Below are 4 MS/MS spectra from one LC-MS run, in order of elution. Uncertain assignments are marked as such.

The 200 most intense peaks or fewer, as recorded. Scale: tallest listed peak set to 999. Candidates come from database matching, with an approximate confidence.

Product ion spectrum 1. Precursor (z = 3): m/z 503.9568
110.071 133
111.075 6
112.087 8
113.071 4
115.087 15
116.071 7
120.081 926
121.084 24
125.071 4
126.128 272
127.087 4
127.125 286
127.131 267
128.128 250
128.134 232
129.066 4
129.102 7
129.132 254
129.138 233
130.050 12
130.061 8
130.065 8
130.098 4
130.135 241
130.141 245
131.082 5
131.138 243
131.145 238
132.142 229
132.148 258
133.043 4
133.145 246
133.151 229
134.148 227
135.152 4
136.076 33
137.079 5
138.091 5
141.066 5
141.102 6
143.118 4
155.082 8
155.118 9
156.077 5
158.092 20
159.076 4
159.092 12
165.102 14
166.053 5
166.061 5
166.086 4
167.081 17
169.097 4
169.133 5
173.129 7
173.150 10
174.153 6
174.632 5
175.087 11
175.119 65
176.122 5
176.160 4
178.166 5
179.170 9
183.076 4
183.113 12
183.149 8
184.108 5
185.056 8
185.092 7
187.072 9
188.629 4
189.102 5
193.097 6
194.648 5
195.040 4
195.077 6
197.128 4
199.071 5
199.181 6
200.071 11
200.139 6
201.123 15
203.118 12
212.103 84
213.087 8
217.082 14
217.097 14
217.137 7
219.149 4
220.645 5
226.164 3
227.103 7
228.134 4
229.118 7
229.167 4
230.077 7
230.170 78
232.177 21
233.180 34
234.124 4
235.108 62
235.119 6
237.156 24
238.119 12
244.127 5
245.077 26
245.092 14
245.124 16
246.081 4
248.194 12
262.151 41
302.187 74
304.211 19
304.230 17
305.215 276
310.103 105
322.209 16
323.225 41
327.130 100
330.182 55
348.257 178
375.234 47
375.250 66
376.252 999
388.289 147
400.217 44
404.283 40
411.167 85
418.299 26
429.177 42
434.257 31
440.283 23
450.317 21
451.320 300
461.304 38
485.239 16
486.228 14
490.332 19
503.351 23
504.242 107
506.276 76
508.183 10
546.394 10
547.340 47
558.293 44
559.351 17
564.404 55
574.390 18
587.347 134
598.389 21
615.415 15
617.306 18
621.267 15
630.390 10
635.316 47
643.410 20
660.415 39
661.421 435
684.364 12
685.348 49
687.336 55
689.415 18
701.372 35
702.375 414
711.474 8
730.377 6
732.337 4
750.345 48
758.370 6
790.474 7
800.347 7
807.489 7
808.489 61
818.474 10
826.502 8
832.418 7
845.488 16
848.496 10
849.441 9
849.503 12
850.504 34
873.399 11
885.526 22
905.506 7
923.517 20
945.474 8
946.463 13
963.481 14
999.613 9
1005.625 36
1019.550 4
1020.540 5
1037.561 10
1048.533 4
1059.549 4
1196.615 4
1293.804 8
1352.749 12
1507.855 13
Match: [TMTpro]-APNDFN[Ammonia-loss]LK[TMTpro]
Confidence in the match: more likely than not
Neutral mass: 1508.849 Da
Peak labels: y1 (451.320), y1(2+) (226.164), y2 (564.404), y3 (661.421), y4 (808.489), y5 (923.517), y6 (1037.561), b1 (376.252), b3 (587.347), b4 (702.375), b5 (849.441), b6 (946.463), b7 (1059.549), y2-18 (546.394), y3-18 (643.410), y4-18 (790.474), y5-18 (905.506), y6-18 (1019.550), y6-17 (1020.540), b4-18 (684.364), b4-17 (685.348), b5-17 (832.418), a1 (348.257), a3 (559.351), int(PN-28) (184.108), int(PN) (212.103), int(FN[Ammonia-loss]-28) (217.097), int(ND) (230.077), int(FN[Ammonia-loss]) (245.092), int(PND) (327.130), Imm-F (120.081), cleaved tag (305.215), reporter ion (126.128), reporter ion (127.125), reporter ion (127.131), reporter ion (128.128), reporter ion (128.134), reporter ion (129.132), reporter ion (129.138), reporter ion (130.135), reporter ion (130.141), reporter ion (131.138), reporter ion (131.145), reporter ion (132.142), reporter ion (132.148), reporter ion (133.145), reporter ion (133.151), reporter ion (134.148), reporter ion (135.152), Imm-F 13C (121.084)

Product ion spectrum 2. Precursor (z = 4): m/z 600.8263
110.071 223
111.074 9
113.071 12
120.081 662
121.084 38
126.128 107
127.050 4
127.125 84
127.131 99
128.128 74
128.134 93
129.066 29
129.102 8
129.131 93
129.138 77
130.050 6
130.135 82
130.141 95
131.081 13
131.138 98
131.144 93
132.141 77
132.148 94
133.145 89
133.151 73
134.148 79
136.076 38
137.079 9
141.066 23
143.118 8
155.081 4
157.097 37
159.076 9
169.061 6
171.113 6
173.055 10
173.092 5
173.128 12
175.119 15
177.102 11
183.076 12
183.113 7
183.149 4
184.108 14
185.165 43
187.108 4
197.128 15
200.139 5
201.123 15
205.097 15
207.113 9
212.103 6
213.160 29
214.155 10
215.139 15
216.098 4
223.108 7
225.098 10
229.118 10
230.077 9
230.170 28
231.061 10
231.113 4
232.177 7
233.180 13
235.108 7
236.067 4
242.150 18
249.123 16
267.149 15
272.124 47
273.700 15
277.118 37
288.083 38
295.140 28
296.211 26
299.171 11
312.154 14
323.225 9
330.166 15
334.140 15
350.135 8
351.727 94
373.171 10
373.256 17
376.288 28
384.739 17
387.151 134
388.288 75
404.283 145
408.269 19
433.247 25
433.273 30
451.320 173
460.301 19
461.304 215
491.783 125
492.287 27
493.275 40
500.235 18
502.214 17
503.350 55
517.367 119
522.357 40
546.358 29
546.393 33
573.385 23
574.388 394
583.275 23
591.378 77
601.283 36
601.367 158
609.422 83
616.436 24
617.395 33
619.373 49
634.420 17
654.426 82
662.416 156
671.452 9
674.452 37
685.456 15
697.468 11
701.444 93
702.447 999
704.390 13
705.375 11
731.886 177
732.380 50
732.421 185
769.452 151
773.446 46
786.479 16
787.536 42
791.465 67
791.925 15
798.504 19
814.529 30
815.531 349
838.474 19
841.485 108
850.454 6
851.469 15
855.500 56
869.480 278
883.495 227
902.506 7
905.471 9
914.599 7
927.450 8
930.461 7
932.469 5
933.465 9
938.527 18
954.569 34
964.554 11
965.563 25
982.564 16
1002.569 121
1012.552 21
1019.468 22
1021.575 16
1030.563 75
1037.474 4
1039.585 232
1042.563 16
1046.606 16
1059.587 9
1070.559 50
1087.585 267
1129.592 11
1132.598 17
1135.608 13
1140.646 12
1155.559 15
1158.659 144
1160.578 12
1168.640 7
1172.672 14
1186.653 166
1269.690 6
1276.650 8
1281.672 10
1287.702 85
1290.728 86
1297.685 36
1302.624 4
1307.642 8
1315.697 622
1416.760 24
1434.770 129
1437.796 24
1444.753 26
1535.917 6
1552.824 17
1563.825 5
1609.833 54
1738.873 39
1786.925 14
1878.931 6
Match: [TMTpro]-QLADHLGFEFFEAS[Dehydrated]AK[TMTpro]
Confidence in the match: highly likely
Error: -0.4 ppm
Source protein: Ras-related protein Rab-3A (Rab3a, P63012)
Protein positions: 152-167
Neutral mass: 2399.276 Da
Peak labels: y1 (451.320), y2 (522.357), y3 (591.378), y4 (662.416), y5 (791.465), y6 (938.527), b1 (433.273), b2 (546.358), b3 (617.395), b4 (732.421), b5 (869.480), b6 (982.564), b6(2+) (491.783), b7 (1039.585), b8 (1186.653), b9 (1315.697), b10(2+) (731.886), b11 (1609.833), b12 (1738.873), b14 (1878.931), y5-18 (773.446), b5-18 (851.469), b6-18 (964.554), b7-18 (1021.575), b8-18 (1168.640), b9-18 (1297.685), b10-18 (1444.753), a5 (841.485), a6 (954.569), a8 (1158.659), a9 (1287.702), int(AS[Dehydrated]A) (212.103), int(GFE) (334.140), Imm-H (110.071), Imm-F (120.081), reporter ion (126.128), reporter ion (127.125), reporter ion (127.131), reporter ion (128.128), reporter ion (128.134), reporter ion (129.131), reporter ion (129.138), reporter ion (130.135), reporter ion (130.141), reporter ion (131.138), reporter ion (131.144), reporter ion (132.141), reporter ion (132.148), reporter ion (133.145), reporter ion (133.151), reporter ion (134.148), Imm-H 13C (111.074), Imm-F 13C (121.084), b6(2+) 13C (492.287)

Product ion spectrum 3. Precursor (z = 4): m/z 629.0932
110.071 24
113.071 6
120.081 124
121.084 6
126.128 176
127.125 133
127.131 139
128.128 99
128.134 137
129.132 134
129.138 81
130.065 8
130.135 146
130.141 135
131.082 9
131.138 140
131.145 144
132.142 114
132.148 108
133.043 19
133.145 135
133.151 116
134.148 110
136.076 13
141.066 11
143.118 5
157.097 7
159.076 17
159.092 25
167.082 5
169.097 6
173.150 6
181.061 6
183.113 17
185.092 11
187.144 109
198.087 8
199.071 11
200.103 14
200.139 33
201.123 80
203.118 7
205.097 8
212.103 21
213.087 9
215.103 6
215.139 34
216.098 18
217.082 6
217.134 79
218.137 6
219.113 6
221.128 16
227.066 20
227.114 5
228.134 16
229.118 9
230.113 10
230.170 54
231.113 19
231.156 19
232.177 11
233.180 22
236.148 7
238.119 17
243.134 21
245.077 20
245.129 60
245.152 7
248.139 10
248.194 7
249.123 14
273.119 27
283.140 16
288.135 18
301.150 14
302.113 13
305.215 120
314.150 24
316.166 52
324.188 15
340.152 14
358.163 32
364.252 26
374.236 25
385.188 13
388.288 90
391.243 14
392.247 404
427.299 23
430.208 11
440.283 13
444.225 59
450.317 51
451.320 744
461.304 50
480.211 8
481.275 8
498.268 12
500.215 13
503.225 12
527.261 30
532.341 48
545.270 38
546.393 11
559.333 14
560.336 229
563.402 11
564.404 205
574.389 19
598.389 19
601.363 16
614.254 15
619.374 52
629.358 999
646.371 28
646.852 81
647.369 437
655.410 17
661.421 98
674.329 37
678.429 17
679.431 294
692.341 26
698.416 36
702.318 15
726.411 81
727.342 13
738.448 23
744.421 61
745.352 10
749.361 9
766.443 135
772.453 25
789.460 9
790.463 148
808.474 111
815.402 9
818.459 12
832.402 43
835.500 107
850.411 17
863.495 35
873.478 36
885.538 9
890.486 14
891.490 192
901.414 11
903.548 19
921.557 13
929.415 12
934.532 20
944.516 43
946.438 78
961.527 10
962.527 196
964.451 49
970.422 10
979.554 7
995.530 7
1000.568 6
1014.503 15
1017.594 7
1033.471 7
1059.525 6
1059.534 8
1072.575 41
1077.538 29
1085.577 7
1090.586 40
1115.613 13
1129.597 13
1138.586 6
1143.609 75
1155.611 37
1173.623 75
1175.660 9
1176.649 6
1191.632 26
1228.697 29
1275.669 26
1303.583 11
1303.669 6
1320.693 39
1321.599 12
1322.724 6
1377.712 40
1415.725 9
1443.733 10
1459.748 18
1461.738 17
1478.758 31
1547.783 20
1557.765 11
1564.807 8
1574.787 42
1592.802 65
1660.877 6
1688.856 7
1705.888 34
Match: [TMTpro]-SPASPFAQT[Dehydrated]FGTNLEDIK[TMTpro]
Confidence in the match: more likely than not
Also possible: [TMTpro]-SPASPFAQTFGT[Dehydrated]NLEDIK[TMTpro] (less likely); [TMTpro]-SPASPFAQTFGTNLE[Dehydrated]DIK[TMTpro] (less likely); [TMTpro]-SPASPFAQTFGTNLED[Dehydrated]IK[TMTpro] (less likely)
Source protein: Microtubule-associated protein 2 (Map2, P15146)
Protein positions: 221-238
Neutral mass: 2512.344 Da
Peak labels (first sequence): y1 (451.320), y2 (564.404), y3 (679.431), y4 (808.474), y5 (921.557), b1 (392.247), b3 (560.336), b4 (647.369), b5 (744.421), b6 (891.490), b7 (962.527), b8 (1090.586), b9 (1173.623), b10 (1320.693), b11 (1377.712), b12 (1478.758), b13 (1592.802), b14 (1705.888), y2-18 (546.393), y3-18 (661.421), y4-18 (790.463), y5-18 (903.548), y6-18 (1017.594), y8-18 (1175.660), y9-18 (1322.724), b5-18 (726.411), b6-18 (873.478), b7-18 (944.516), b8-18 (1072.575), b9-18 (1155.611), b10-17 (1303.669), b12-17 (1461.738), b13-18 (1574.787), b14-17 (1688.856), a1 (364.252), a2 (461.304), a3 (532.341), a4 (619.374), a6 (863.495), a7 (934.532), a13 (1564.807), int(AS-28) (131.082), int(AS-18) (141.066), int(SP-28) (157.097), int(AS) (159.076), int(SP-18) (167.082), int(PA) (169.097), int(SP) (185.092), int(TN-18) (198.087), int(AQ) (200.103), int(NL-28) (200.139), int(DI-28) (201.123), int(T[Dehydrated]F-28) (203.118), int(FG) (205.097), int(QT[Dehydrated]) (212.103), int(LE-28) (215.139), int(TN) (216.098), int(ED-28) (217.082), int(PF-28) (217.134), int(FA) (219.113), int(ED-18) (227.066), int(NL) (228.134), int(DI) (229.118), int(T[Dehydrated]F) (231.113), int(LE) (243.134), int(ED) (245.077), int(PF) (245.129), int(GTN) (273.119), int(AQT[Dehydrated]) (283.140), int(T[Dehydrated]FG) (288.135), int(PFA) (316.166), int(LED-18) (340.152), int(LED) (358.163), int(FAQT[Dehydrated]) (430.208), int(PFAQ) (444.225), int(PFAQT[Dehydrated]) (527.261), int(PFAQT[Dehydrated]F) (674.329), Imm-F (120.081), cleaved tag (305.215), reporter ion (126.128), reporter ion (127.125), reporter ion (127.131), reporter ion (128.128), reporter ion (128.134), reporter ion (129.132), reporter ion (129.138), reporter ion (130.135), reporter ion (130.141), reporter ion (131.138), reporter ion (131.145), reporter ion (132.142), reporter ion (132.148), reporter ion (133.145), reporter ion (133.151), reporter ion (134.148), Imm-F 13C (121.084), int(PF-28) 13C (218.137)

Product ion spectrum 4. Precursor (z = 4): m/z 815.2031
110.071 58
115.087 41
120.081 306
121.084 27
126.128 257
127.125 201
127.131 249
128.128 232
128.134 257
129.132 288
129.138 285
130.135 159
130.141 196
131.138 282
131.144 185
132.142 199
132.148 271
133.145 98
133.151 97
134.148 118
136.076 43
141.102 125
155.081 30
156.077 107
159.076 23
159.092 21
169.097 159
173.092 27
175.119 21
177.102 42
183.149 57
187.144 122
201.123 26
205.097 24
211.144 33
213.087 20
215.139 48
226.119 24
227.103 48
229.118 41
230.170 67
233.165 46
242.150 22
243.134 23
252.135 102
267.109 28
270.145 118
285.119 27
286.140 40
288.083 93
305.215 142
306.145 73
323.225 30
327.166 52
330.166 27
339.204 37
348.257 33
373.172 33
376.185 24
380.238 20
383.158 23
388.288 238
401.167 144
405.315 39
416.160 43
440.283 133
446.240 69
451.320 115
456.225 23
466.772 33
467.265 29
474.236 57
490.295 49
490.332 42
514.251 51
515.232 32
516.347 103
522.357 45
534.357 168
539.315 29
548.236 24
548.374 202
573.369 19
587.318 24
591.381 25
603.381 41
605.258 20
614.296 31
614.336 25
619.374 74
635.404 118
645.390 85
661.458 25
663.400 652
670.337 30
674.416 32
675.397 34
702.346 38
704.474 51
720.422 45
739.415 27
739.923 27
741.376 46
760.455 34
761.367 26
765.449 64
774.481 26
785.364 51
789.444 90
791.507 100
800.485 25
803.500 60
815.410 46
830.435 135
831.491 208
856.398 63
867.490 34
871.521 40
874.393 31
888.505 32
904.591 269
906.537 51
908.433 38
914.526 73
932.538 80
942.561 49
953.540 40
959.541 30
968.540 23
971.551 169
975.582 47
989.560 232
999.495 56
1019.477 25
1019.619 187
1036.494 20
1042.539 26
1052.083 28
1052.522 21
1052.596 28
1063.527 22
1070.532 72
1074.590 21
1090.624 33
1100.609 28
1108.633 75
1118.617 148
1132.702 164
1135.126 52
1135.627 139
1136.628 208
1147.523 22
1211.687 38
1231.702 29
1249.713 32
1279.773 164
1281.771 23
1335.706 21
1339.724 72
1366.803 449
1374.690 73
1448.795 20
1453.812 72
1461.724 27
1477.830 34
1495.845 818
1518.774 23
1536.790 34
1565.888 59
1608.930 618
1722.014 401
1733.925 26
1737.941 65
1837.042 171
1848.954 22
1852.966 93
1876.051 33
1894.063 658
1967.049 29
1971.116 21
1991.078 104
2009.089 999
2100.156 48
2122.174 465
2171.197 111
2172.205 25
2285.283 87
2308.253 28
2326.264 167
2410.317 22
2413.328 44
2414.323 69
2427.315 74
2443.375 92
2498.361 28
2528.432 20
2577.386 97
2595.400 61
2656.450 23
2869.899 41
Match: K[TMTpro]TEPATGFIDGDLIESFLDISRPK[TMTpro]
Confidence in the match: almost certain
Error: -0.2 ppm
Source protein: DNA damage-binding protein 1 (Ddb1, Q9ESW0)
Protein positions: 1081-1104
Neutral mass: 3256.783 Da
Peak labels: y1 (451.320), y2 (548.374), y3 (704.474), y4 (791.507), y5 (904.591), y6 (1019.619), y7 (1132.702), y8 (1279.773), y9 (1366.803), y10 (1495.845), y11 (1608.930), y12 (1722.014), y13 (1837.042), y14 (1894.063), y15 (2009.089), y16 (2122.174), y17(2+) (1135.126), y18 (2326.264), y19 (2427.315), y20 (2498.361), y21 (2595.400), b2 (534.357), b3 (663.400), b4 (760.455), b5 (831.491), b6 (932.538), b6(2+) (466.772), b7 (989.560), b8 (1136.628), b9 (1249.713), b12 (1536.790), y4-17 (774.481), y9-17(2+) (675.397), y10-18 (1477.830), y10-18(2+) (739.415), y14-18 (1876.051), y15-18 (1991.078), y18-18 (2308.253), y21-18 (2577.386), b2-18 (516.347), b3-18 (645.390), b6-18 (914.526), b7-18 (971.551), b8-18 (1118.617), b9-18 (1231.702), b12-18 (1518.774), a1 (405.315), a3 (635.404), a5 (803.500), a8 (1108.633), int(PA-28) (141.102), int(AT-18) (155.081), int(TG) (159.076), int(PA) (169.097), int(AT) (173.092), int(GF-28) (177.102), int(IS) (201.123), int(GF) (205.097), int(IE-28) (215.139), int(EP) (227.103), int(ID) (229.118), int(IE) (243.134), int(PAT-18) (252.135), int(PAT) (270.145), int(IDG) (286.140), int(DGD) (288.083), int(TGF) (306.145), int(PATG) (327.166), int(IES) (330.166), int(FID) (376.185), int(IDGD) (401.167), int(PATGF) (474.236), int(PATGFI) (587.318), Imm-F (120.081), cleaved tag (305.215), reporter ion (126.128), reporter ion (127.125), reporter ion (127.131), reporter ion (128.128), reporter ion (128.134), reporter ion (129.132), reporter ion (129.138), reporter ion (130.135), reporter ion (130.141), reporter ion (131.138), reporter ion (131.144), reporter ion (132.142), reporter ion (132.148), reporter ion (133.145), reporter ion (133.151), reporter ion (134.148), Imm-F 13C (121.084), y10-18(2+) 13C (739.923), y17(2+) 13C (1135.627)

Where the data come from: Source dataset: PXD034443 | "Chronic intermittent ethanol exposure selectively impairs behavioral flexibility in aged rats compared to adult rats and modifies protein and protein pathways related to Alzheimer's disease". The biological material was derived from Rattus norvegicus. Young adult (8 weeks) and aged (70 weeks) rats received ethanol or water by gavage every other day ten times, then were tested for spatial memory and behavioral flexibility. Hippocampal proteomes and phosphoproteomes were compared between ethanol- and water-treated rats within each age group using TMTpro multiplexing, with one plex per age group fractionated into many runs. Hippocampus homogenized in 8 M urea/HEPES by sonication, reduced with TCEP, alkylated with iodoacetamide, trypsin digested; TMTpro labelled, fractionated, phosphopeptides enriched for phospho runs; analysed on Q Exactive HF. Conditions of this sample: material: hippocampus; time: young adult (8 weeks old at start); tmt mix: ethanol gavage and water gavage rats; fraction: 6. Proteins were digested with trypsin. Measured on Q Exactive HF.